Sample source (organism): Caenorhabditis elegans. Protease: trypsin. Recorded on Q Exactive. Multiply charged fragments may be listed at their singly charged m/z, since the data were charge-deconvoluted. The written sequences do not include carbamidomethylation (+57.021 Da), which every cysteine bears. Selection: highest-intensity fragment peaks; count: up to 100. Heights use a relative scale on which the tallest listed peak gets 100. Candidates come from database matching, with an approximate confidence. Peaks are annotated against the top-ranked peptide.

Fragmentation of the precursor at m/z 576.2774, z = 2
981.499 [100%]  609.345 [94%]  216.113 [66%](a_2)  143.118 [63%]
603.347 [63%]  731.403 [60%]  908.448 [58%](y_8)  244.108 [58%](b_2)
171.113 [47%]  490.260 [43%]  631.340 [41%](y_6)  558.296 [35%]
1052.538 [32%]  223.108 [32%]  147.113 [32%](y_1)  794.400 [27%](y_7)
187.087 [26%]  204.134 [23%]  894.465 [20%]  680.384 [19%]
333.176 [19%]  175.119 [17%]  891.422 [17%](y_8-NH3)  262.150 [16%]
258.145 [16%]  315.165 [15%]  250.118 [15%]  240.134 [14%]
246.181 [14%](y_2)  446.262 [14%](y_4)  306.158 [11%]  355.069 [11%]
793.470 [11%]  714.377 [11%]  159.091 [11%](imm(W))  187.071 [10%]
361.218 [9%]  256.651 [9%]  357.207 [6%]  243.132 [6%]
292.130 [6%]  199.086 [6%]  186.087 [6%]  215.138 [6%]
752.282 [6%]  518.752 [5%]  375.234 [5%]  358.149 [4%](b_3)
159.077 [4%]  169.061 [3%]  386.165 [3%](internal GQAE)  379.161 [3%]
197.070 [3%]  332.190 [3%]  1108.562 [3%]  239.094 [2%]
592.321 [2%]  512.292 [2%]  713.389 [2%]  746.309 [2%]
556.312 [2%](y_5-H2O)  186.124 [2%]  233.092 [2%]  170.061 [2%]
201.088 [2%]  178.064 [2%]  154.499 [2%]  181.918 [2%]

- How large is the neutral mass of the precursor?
  Mass (neutral) 1150.540 Da, computed as (m/z − 1.00728) × 2.

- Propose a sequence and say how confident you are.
  #1 GWNYGQAEVK 99%

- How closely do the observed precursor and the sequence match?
  Against the calculated m/z of 576.2776, the error is -0.4 ppm.

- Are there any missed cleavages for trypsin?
  No, none.